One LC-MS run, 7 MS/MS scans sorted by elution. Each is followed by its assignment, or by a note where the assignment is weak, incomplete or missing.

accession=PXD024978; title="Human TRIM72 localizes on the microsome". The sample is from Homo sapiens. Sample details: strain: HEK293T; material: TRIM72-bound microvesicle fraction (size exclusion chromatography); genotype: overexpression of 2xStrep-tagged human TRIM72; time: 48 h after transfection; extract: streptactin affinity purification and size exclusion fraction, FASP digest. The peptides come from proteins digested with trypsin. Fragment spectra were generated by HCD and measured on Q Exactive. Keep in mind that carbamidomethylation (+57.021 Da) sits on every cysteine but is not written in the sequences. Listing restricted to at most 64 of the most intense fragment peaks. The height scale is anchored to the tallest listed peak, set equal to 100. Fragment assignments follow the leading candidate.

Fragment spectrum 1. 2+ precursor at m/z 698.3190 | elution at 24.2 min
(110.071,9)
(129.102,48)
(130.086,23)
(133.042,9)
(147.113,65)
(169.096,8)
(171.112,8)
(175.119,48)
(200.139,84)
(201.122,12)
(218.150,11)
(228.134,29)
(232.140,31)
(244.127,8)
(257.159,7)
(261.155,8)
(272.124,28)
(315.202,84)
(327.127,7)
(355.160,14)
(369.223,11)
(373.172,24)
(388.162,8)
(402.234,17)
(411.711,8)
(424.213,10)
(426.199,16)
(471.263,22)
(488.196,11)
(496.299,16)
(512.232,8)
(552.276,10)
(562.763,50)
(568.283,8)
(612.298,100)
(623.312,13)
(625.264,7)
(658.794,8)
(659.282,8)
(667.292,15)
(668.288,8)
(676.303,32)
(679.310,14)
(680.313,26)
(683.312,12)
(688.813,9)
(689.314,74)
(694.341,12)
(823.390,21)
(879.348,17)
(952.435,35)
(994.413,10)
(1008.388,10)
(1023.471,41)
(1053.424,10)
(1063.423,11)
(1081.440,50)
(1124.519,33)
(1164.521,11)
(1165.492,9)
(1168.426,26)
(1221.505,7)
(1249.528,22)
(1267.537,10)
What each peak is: no assignments
Sequence: none found

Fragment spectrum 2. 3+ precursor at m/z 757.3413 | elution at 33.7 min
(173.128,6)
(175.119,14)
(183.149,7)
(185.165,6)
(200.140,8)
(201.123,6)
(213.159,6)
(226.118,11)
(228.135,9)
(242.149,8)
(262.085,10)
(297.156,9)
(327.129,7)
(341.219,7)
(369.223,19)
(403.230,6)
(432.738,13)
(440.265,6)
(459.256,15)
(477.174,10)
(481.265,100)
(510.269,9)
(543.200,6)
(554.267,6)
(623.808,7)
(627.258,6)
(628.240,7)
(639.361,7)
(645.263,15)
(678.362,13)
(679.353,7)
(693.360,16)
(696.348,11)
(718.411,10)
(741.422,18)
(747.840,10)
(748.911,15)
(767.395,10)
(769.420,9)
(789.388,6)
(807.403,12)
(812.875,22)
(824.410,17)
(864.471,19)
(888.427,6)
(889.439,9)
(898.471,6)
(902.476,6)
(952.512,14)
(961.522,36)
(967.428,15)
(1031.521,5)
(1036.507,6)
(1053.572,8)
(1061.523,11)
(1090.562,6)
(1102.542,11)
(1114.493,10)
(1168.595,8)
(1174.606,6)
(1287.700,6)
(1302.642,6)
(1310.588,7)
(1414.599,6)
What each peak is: y6 at 678.362 | y7 at 807.403 | y8 at 967.428 | y9 at 1114.493 | y13 at 1414.599 | y15²⁺ at 812.875 | b2 at 262.085 | b4 at 477.174 | b6 at 645.263 | y7-H2O at 789.388 | b6-H2O at 627.258 | b6-NH3 at 628.240
Sequence: TCTNPAPLN[+0.9840]GGAFCEGQAFQK with an M+1 precursor
Confidence in the match: strong, 90%
Modified residues: deamidation on N9

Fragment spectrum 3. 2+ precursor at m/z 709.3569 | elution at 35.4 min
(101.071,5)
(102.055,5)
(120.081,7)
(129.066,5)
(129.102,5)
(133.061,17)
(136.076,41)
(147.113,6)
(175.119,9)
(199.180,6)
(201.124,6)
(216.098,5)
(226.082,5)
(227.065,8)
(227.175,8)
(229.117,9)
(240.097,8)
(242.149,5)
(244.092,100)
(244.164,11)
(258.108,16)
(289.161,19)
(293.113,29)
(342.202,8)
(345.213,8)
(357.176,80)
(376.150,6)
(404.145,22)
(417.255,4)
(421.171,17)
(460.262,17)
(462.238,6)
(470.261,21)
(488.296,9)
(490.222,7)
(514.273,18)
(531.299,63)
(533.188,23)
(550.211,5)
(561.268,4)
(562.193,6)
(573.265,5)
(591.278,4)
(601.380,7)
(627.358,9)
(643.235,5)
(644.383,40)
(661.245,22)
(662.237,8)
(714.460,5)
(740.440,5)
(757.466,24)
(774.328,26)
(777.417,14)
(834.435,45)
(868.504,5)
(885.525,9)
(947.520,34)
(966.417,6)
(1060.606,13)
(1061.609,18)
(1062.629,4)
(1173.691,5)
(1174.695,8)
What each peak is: no assignments
Sequence: no peptide assigned

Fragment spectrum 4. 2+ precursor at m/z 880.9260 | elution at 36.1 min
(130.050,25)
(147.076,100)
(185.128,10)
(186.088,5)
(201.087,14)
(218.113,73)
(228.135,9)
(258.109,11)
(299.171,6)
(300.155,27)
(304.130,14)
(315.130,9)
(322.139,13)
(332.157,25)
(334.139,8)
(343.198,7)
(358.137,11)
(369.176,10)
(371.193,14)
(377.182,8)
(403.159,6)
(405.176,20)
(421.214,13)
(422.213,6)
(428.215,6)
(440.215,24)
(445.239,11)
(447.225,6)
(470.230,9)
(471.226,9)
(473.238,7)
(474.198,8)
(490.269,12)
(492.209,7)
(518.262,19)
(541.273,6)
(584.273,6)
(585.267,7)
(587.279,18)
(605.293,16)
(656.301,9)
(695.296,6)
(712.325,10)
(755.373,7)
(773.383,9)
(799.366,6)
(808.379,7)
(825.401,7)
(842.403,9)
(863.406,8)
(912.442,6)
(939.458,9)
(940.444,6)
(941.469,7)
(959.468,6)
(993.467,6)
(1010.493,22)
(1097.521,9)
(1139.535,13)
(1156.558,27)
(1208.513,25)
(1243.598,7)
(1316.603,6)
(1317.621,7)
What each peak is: y1 at 147.076 | y2 at 218.113 | y3 at 332.157 | y4 at 445.239 | y11 at 1156.558 | y12 at 1243.598 | b2 at 185.128 | b3 at 300.155 | b4 at 371.193 | b5 at 518.262 | b6 at 605.293 | b8 at 773.383 | b13 at 1316.603 | y1-NH3 at 130.050 | y2-NH3 at 201.087 | y3-NH3 at 315.130 | y4-NH3 at 428.215 | y11-NH3 at 1139.535 | b6-H2O at 587.279 | b8-H2O at 755.373 | b9-H2O at 842.403 | b10-H2O at 941.469 | a4 at 343.198 | a5 at 490.269 | int. NA at 186.088 | int. LN at 228.135 | int. ADA at 258.109 | int. LNA at 299.171 | int. DAF at 334.139 | int. DNQ at 358.137 | int. ADAF at 405.176
Sequence: IADAFSPASVDNQLNAQ
Confidence in the match: very strong, 99%
Modified residues: none
Precursor mass error: -0.1 ppm

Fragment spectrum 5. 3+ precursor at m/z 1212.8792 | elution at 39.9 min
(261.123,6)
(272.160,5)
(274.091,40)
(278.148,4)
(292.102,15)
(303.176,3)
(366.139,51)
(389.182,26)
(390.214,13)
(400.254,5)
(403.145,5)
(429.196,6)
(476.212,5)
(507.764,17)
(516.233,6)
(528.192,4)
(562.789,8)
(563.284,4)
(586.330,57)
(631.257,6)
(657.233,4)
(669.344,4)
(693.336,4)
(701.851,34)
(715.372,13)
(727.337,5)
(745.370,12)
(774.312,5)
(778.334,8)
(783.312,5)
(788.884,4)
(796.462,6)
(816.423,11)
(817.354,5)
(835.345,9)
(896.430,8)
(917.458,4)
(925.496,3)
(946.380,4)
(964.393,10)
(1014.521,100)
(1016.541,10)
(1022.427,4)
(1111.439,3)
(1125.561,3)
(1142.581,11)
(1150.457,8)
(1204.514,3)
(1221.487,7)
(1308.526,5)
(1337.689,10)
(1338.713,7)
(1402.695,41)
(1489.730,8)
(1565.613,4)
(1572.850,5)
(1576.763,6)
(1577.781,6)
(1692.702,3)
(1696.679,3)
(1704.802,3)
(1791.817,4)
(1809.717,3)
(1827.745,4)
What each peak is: y2 at 303.176 | y3 at 390.214 | y5 at 586.330 | y6 at 715.372 | y7 at 816.423 | y8 at 917.458 | y9 at 1014.521 | y9²⁺ at 507.764 | y10 at 1142.581 | y12 at 1402.695 | y12²⁺ at 701.851 | y13 at 1489.730 | y13²⁺ at 745.370 | y14 at 1576.763 | y14²⁺ at 788.884 | y16 at 1704.802 | y17²⁺ at 896.430 | b4 at 403.145 | b5 at 516.233 | b6 at 631.257 | b8 at 835.345 | b9 at 964.393 | b11 at 1150.457 | b12 at 1221.487 | b13 at 1308.526 | y10-NH3 at 1125.561 | y10-H2O²⁺ at 562.789 | y10-NH3²⁺ at 563.284 | y12-NH3²⁺ at 693.336 | b9-H2O at 946.380 | b16-H2O at 1565.613 | int. PY at 261.123 | int. PYQ at 389.182 | int. GEEL at 429.196 | int. SPYQ at 476.212
Sequence: SGEELDGFEGEASSTSM[+15.9949]ISGASSPYQPTTEPVSQR with an M+2 precursor
Confidence in the match: very strong, 99%
Modified residues: oxidation on M17

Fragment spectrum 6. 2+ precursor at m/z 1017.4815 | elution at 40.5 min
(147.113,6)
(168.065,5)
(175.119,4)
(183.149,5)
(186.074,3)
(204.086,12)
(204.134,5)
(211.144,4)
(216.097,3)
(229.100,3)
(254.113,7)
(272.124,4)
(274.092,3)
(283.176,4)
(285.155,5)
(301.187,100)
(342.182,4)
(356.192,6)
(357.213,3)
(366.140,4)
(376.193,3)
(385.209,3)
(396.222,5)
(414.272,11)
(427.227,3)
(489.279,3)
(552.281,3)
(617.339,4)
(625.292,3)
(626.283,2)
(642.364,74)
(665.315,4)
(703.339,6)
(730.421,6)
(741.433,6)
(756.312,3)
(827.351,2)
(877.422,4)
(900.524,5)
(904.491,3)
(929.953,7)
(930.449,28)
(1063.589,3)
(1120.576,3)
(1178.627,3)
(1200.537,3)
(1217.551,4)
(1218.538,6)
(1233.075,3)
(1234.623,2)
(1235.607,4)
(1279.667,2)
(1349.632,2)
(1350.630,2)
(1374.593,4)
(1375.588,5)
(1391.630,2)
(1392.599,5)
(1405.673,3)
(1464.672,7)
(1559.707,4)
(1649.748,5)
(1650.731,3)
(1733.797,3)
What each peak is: y1 at 147.113 | y2 at 204.134 | y3 at 301.187 | y4 at 414.272 | y6 at 642.364 | y7 at 741.433 | y8 at 904.491 | y10 at 1120.576 | y11 at 1235.607 | y12 at 1350.630 | y13 at 1464.672 | y15 at 1649.748 | y17²⁺ at 930.449 | b3 at 272.124 | b4 at 385.209 | b13 at 1392.599 | y3-H2O at 283.176 | b3-H2O at 254.113 | b6-H2O at 552.281 | b13-H2O at 1374.593 | a4 at 357.213 | int. PL-CO at 183.149 | int. PL at 211.144 | int. PM at 229.100 | int. PML at 342.182 | int. PLGQ at 396.222 | int. PLGQND at 625.292 | b13-H2O isotope at 1375.588
Sequence: SSPLGQNDN[+0.9840]SEYVPMLPGK
Confidence in the match: moderate, 65%
Other possibilities: SSPLGQN[+0.9840]DNSEYVPMLPGK (very weak, 35%)
The peaks do not settle the modification site.

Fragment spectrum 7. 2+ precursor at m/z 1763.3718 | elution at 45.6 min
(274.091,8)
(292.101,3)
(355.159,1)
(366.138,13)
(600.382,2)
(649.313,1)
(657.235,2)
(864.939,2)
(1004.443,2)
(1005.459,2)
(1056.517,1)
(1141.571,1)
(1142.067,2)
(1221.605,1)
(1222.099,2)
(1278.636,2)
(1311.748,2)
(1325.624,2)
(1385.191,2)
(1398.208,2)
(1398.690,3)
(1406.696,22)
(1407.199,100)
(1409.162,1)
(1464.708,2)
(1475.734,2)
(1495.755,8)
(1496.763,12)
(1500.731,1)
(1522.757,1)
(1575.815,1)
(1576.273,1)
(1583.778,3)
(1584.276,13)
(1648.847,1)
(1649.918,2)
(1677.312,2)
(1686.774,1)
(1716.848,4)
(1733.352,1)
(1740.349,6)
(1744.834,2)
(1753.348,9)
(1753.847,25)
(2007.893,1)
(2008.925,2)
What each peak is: y5 at 600.382 | y12 at 1311.748 | y20²⁺ at 1142.067 | y21²⁺ at 1222.099 | y22²⁺ at 1278.636 | y25²⁺ at 1407.199 | y26²⁺ at 1464.708 | y29²⁺ at 1584.276 | y31²⁺ at 1677.312 | y25-H2O²⁺ at 1398.208 | y25-NH3²⁺ at 1398.690 | p-H2O²⁺ at 1753.348 | p-NH3²⁺ at 1753.847 | int. AGEP at 355.159
Sequence: VAGEPAADGTVLCPCCQ[+0.9840]APTRPQALSTNLQLAR with an M+2 precursor
Confidence in the match: very weak, 35%
Other possibilities: VAGEPAADGTVLCPCCQAPTRPQALSTN[+0.9840]LQLAR with an M+2 precursor (very weak, 30%); VAGEPAADGTVLCPCCQAPTRPQALSTNLQLAR with an M+3 precursor (very weak, 10%); VAGEPAADGTVLCPCCQAPTRPQ[+0.9840]ALSTNLQLAR with an M+2 precursor (very weak, 10%)
Deamidation and a 13C precursor both add about 1 Da.